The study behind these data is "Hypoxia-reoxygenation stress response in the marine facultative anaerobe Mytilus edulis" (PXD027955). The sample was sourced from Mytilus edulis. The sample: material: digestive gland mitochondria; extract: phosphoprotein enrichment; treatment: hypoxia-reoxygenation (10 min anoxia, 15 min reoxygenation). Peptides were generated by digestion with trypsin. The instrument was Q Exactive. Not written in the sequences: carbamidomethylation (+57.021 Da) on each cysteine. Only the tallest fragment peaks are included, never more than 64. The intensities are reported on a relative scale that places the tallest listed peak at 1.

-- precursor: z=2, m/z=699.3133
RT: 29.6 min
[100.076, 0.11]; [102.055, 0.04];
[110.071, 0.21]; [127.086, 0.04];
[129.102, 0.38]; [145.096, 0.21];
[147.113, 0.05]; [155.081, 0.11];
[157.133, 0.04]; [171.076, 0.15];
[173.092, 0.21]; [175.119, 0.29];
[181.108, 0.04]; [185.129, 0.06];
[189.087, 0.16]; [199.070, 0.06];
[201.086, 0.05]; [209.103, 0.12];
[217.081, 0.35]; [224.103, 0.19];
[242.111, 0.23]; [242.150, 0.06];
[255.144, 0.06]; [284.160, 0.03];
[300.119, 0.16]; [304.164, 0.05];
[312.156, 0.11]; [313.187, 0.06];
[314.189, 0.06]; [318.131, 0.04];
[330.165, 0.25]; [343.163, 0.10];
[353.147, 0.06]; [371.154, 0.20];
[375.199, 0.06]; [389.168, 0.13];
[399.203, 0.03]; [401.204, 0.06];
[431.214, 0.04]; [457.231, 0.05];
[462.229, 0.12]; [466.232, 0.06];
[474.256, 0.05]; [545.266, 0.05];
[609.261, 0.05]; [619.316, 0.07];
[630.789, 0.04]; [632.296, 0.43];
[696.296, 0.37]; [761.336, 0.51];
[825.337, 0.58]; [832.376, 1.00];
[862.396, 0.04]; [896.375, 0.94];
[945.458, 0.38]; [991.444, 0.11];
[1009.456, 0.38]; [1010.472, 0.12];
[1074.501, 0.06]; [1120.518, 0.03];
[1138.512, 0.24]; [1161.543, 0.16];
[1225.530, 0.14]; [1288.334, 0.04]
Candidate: ATSELAESM[Oxidation]SAER - firm
Monoisotopic mass: 1396.6140 Da; Bond coverage: 11 of 12; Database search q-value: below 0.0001; Source protein: UspA domain-containing protein (MEDL_14595, A0A8S3QZ01); Protein positions: 70-82; Neutral mass: 1396.612 Da; Order not fixed by the main ion series: A1-T2
Fragment matches: [(102.055, "imm E"), (145.096, "a2"), (155.081, "b2-H2O"), (157.133, "internal LA-CO"), (171.076, "internal TS-H2O"), (173.092, "b2"), (175.119, "y1"), (185.129, "internal LA"), (189.087, "internal TS"), (199.070, "internal SE-H2O"), (201.086, "internal AE"), (217.081, "internal SE"), (242.111, "b3-H2O"), (300.119, "internal TSE-H2O"), (304.164, "y2"), (312.156, "internal SEL-H2O"), (318.131, "internal TSE"), (330.165, "internal SEL"), (371.154, "b4-H2O"), (375.199, "y3"), (389.168, "b4"), (401.204, "internal SELA"), (431.214, "internal TSEL"), (462.229, "y4"), (545.266, "y5-CH4SO"), (609.261, "y5"), (632.296, "y6-CH4SO"), (696.296, "y6"), (761.336, "y7-CH4SO"), (825.337, "y7"), (832.376, "y8-CH4SO"), (896.375, "y8"), (945.458, "y9-CH4SO"), (991.444, "y9-H2O"), (1009.456, "y9"), (1074.501, "y10-CH4SO"), (1138.512, "y10"), (1225.530, "y11")]